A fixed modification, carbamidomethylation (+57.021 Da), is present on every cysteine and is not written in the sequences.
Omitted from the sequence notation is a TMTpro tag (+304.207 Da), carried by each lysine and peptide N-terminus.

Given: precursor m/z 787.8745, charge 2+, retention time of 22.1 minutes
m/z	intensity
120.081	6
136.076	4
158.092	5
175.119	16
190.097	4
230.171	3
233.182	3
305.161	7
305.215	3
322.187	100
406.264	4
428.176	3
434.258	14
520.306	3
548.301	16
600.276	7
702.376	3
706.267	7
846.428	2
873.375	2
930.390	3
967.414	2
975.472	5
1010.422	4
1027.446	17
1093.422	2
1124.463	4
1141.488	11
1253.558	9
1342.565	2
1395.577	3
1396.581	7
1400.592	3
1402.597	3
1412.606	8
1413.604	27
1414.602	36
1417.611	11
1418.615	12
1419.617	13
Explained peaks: 175.119 (y1 +R); 322.187 (y2 +F); 600.276 (y4 +YD); 873.375 (y7 +SGE); 930.390 (y8 +G); 1027.446 (y9 +P); 1141.488 (y10 +N); 434.258 (b1 +E); 548.301 (b2 +N); 702.376 (b4 +PG); 846.428 (b6 +SG); 975.472 (b7 +E); 1253.558 (b9 +YD); 158.092 (y1-NH3); 305.161 (y2-NH3); 1010.422 (y9-NH3); 1124.463 (y10-NH3); 406.264 (a1); 520.306 (a2); 428.176 (int PGSGE); 120.081 (imm. F); 136.076 (imm. Y); 305.215 (tag ion)
Top candidate: ENPGSGEYDFR - confident, 99%
Modifications: only the fixed ones
Molecular formula: C62[13C]7H100N16[15N]2O24
Precursor mass error: +0.7 ppm
Cleavages seen: 8 of 10
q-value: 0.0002
Protein match: Mitochondrial import inner membrane translocase subunit Tim21 (TIMM21, Q9BVV7)
Residues: 214-224
Species: Homo sapiens

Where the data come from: The sample analysed here came from Homo sapiens. Sample details: material: cells. Protein cleavage by trypsin. Spectra were acquired by HCD fragmentation.